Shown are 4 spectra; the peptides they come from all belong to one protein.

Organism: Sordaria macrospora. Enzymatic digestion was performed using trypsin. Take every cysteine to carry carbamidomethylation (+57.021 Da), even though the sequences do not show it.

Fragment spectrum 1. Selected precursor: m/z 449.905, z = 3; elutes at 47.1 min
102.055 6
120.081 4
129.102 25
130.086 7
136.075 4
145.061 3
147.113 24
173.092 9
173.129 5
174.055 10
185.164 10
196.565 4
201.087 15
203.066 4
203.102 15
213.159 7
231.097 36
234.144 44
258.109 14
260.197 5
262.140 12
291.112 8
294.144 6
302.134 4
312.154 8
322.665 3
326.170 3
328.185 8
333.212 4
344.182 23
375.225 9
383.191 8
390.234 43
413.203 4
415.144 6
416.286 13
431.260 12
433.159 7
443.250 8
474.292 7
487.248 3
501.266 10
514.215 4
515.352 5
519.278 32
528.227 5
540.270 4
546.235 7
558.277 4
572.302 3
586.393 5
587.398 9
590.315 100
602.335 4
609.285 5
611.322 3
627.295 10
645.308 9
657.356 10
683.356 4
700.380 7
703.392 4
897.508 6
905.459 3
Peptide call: TEIVDSIAEGVSK [confident]
Labelled peaks: y6+ (590.32), y2+ (234.14), y4+ (390.23), b2+ (231.10), y5+ (519.28), y1-H2O+ (129.10), y1+ (147.11), b3+ (344.18), AE internal (201.09), a2+ (203.10), AEG internal (258.11), b6-H2O+ (627.30), IV-CO internal (185.16), y5-H2O+ (501.27), b6+ (645.31), AE-CO internal (173.09), b4+ (443.25), IVD internal (328.19), IV internal (213.16), y1-NH3+ (130.09), imm. E (102.06), b5-H2O+ (540.27), y3+ (333.21), VDS internal (302.13), DS internal (203.07), b5+ (558.28), y7+ (703.39), b3-H2O+ (326.17), y6-H2O+ (572.30), y9+ (905.46)

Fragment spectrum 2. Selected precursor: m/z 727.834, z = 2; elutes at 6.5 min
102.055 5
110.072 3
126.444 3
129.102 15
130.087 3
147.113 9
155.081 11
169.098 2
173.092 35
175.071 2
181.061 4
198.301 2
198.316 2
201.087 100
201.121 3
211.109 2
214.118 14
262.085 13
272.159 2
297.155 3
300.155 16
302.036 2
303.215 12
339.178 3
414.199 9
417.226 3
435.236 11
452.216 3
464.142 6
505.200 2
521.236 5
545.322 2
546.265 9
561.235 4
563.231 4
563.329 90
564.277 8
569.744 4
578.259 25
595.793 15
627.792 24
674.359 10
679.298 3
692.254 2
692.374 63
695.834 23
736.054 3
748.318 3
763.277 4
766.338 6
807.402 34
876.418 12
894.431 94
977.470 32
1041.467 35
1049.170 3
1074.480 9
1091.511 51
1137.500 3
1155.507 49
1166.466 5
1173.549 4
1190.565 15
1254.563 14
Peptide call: AEVNM[Oxidation]SDEPYRK [confident]
Labelled peaks: b2+ (201.09), y7+ (894.43), y4+ (563.33), y5+ (692.37), y9-CH4SO+ (1091.51), y9+ (1155.51), y8+ (1041.47), a2+ (173.09), y6+ (807.40), y8-CH4SO+ (977.47), y9++ (578.26), y10++ (627.79), p-CH4SO++ (695.83), b3+ (300.16), y1-H2O+ (129.10), y10-CH4SO++ (595.79), VN internal (214.12), NM[Oxidation] internal (262.09), y7-H2O+ (876.42), y2+ (303.22), y5-H2O+ (674.36), EPYR internal (546.27), b4+ (414.20), y1+ (147.11), NM[Oxidation]SD internal (464.14), y8++ (521.24), imm. E (102.06), b5+ (561.24), y9-NH3++ (569.74), y1-NH3+ (130.09), PYR internal (417.23), y9-H2O+ (1137.50), y4-H2O+ (545.32), a3+ (272.16)

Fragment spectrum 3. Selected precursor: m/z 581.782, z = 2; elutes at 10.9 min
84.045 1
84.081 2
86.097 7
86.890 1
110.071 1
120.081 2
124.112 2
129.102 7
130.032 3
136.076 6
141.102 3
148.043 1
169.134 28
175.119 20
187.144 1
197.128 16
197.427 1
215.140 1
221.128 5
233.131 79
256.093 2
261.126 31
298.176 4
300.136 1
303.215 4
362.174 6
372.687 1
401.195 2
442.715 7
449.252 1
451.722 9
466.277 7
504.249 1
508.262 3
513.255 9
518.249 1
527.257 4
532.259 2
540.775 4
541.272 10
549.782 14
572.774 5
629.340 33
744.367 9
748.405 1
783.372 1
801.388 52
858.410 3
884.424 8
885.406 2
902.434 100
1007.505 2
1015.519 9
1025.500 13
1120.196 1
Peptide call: M[Oxidation]LTGDYYKR [confident]
Labelled peaks: y7+ (902.43), a2+ (233.13), y6+ (801.39), y4+ (629.34), b2+ (261.13), y1+ (175.12), b2-CH4SO+ (197.13), p-CH4SO++ (549.78), y7++ (451.72), y8+ (1015.52), y5+ (744.37), y7-H2O+ (884.42), y3+ (466.28), y7-H2O++ (442.72), imm. L/I (86.10), b3+ (362.17), imm. Y (136.08), p-H2O++ (572.77), y2+ (303.22), b3-CH4SO+ (298.18), y8++ (508.26), imm. K-NH3 (84.08), y7-NH3+ (885.41), y6++ (401.20), y5++ (372.69), LT-CO internal (187.14), y3-NH3+ (449.25), y6-H2O+ (783.37), LT internal (215.14)

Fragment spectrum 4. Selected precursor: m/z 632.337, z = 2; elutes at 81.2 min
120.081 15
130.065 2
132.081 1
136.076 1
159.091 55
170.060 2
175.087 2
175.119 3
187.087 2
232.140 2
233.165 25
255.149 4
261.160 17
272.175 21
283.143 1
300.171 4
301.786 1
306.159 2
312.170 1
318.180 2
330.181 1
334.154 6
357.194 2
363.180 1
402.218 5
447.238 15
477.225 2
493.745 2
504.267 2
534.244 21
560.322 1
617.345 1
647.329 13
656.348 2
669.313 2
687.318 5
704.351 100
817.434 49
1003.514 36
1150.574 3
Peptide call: LFWIGLGNMGR [confident]
Labelled peaks: y7+ (704.35), imm. W (159.09), y8+ (817.43), y9+ (1003.51), a2+ (233.17), y5+ (534.24), WI-CO internal (272.18), b2+ (261.16), imm. F (120.08), b3+ (447.24), y6+ (647.33), FW internal (334.15), y7-NH3+ (687.32), WI internal (300.17), y10+ (1150.57), y1+ (175.12), y9-NH3++ (493.75), WIG internal (357.19), y4+ (477.23), y2+ (232.14), FW-CO internal (306.16), b5+ (617.35), y3+ (363.18), b4+ (560.32)

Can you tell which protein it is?
Uncharacterized protein (SMACR_00871, A0A8S9A7H8).

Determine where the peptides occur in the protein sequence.
LFWIGLGNMGR (5-15), TEIVDSIAEGVSK (53-65), AEVNMSDEPYRK (163-174), MLTGDYYKR (229-237).

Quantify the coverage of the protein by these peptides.
Residue count: 45 covered of 306 total (15%).